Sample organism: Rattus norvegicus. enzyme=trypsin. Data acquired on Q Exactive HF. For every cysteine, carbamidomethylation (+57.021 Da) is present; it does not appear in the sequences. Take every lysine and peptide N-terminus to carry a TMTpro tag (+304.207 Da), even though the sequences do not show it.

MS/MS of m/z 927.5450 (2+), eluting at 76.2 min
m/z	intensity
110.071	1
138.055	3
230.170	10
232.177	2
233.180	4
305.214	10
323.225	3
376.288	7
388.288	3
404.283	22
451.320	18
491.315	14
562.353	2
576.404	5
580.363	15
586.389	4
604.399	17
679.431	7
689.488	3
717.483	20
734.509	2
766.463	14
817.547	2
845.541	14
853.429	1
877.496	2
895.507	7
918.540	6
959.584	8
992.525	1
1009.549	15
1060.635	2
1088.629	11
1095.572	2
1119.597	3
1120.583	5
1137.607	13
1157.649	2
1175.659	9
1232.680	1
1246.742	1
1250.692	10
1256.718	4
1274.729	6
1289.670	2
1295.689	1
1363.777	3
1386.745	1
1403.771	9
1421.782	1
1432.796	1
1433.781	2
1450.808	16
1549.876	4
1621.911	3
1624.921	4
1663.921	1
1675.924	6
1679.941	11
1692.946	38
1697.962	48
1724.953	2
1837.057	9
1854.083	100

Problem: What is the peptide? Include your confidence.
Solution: VSLLQNESVEK
Posterior probability: 99%

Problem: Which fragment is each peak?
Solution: 305.21 [intact tag], 376.29 [a1], 404.28 [b1], 451.32 [y1], 491.32 [b2], 562.35 [y2-H2O], 576.40 [a3], 580.36 [y2], 586.39 [b3-H2O], 604.40 [b3], 679.43 [y3], 689.49 [a4], 717.48 [b4], 766.46 [y4], 817.55 [a5], 845.54 [b5], 877.50 [y5-H2O], 895.51 [y5], 918.54 [prec-H2O++], 959.58 [b6], 992.53 [y6-NH3], 1009.55 [y6], 1060.64 [a7], 1088.63 [b7], 1119.60 [y7-H2O], 1120.58 [y7-NH3], 1137.61 [y7], 1157.65 [b8-H2O], 1175.66 [b8], 1232.68 [y8-H2O], 1250.69 [y8], 1256.72 [b9-H2O], 1274.73 [b9], 1363.78 [y9], 1386.75 [b10-NH3], 1403.77 [b10], 1432.80 [y10-H2O], 1433.78 [y10-NH3], 1450.81 [y10], 1854.08 [prec]

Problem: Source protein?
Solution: TNF receptor-associated factor (Traf3, A0A0G2K7X2), residues 316 to 326.